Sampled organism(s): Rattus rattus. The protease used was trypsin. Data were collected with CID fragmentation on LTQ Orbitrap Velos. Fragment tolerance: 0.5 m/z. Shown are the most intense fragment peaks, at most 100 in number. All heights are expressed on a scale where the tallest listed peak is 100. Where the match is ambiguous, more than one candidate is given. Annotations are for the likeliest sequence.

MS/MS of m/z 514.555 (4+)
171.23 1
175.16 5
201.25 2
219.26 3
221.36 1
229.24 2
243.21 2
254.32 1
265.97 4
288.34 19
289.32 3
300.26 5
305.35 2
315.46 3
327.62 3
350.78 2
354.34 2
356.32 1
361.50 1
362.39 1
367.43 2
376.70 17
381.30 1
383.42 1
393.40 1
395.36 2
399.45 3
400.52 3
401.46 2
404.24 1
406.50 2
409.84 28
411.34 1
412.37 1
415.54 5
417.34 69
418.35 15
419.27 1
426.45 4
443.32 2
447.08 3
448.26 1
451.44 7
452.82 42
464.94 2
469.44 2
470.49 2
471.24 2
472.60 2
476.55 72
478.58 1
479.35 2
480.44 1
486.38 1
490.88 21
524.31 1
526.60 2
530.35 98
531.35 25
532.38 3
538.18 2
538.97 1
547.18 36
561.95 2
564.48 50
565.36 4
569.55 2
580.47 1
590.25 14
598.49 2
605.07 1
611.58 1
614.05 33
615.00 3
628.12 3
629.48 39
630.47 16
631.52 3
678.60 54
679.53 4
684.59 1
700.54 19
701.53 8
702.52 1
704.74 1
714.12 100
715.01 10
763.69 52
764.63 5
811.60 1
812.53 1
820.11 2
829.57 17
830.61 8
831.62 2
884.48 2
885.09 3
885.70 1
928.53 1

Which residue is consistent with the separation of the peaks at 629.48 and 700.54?
Spacing 71.06 -> alanine (A), residue mass 71.04.

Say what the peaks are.
y1 (175.16), y2 (288.34), y3 (417.34), y4 (530.35), y5 (629.48), y5(2+) (315.46), y6 (700.54), y6(2+) (350.78), y7 (829.57), y7(2+) (415.54), y8(2+) (464.94), b3(2+) (426.45), b4(2+) (490.88), b5(2+) (564.48), b6(2+) (614.05), b7(2+) (678.60), b8(2+) (714.12), b9(2+) (763.69), y3 iso1 (418.35), y4 iso1 (531.35), y5 iso1 (630.47), y6 iso1 (701.53), y7 iso1 (830.61)

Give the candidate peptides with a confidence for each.
(+304.21)-GGK(+304.21)EFVEAVLELR (confidence 99%)

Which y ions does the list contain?
y1, y2, y3, y4, y5, y6, y7 and y8.

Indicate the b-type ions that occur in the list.
b3, b4, b5, b6, b7, b8 and b9.

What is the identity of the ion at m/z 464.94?
m/z 464.94 is identified as y8(2+), representing the last 8 residues (VEAVLELR), charge 2+.